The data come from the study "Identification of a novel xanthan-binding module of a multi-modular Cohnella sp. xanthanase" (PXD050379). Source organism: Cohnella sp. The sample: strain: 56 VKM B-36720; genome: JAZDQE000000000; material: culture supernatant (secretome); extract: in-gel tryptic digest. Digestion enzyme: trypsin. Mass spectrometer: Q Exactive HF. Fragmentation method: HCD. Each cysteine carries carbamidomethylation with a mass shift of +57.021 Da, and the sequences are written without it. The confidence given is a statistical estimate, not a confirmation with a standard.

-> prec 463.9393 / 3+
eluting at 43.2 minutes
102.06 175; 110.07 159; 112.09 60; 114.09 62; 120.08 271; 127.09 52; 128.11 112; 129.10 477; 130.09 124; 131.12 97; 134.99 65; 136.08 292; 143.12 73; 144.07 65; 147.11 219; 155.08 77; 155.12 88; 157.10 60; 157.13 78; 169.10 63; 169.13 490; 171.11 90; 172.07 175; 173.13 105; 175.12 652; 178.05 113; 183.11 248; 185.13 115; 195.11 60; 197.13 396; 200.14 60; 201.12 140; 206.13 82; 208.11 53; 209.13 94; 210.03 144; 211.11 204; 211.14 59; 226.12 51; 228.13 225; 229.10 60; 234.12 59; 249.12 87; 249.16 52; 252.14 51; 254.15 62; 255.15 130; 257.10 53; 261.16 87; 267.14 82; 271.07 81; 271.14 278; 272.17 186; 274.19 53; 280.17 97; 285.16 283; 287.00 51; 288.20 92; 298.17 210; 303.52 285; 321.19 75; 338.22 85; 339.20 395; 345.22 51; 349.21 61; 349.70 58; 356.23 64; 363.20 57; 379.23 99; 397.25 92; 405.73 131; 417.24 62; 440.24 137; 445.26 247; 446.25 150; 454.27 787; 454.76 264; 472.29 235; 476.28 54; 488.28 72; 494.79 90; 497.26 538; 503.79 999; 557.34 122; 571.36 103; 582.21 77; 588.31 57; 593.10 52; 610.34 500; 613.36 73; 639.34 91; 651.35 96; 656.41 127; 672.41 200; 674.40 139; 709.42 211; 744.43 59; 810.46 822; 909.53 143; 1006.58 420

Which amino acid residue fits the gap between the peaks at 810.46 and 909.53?
The two peaks differ by 99.07; this matches valine (V), residue mass 99.07.

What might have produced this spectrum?
* LNGVPVTIVGHQR, fairly high

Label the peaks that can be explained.
y1: 175.12
y3: 440.24
y4: 497.26
y6: 709.42
y7: 810.46
y7²⁺: 405.73
y8: 909.53
y9: 1006.58
y9²⁺: 503.79
b2: 228.13
b3: 285.16
y9-H2O²⁺: 494.79
b2-NH3: 211.11
b3-H2O: 267.14
a2: 200.14
internal GVP: 254.15
internal NGV: 271.14
internal PVT-H2O: 280.17
internal PVT: 298.17
internal VPVT: 397.25
immonium H: 110.07
immonium R-NH3: 112.09

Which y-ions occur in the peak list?
y1, y3, y4, y6, y7, y8 and y9.

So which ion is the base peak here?
The peak at m/z 503.79 belongs to y9²⁺, i.e. the last 9 residues (PVTIVGHQR), charge 2+.

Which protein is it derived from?
Acetyl-coenzyme A carboxylase carboxyl transferase subunit alpha (accA, A0A3D9KDD1, Cohnella phaseoli), residues 104 to 116.

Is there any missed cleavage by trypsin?
Missed cleavages: none.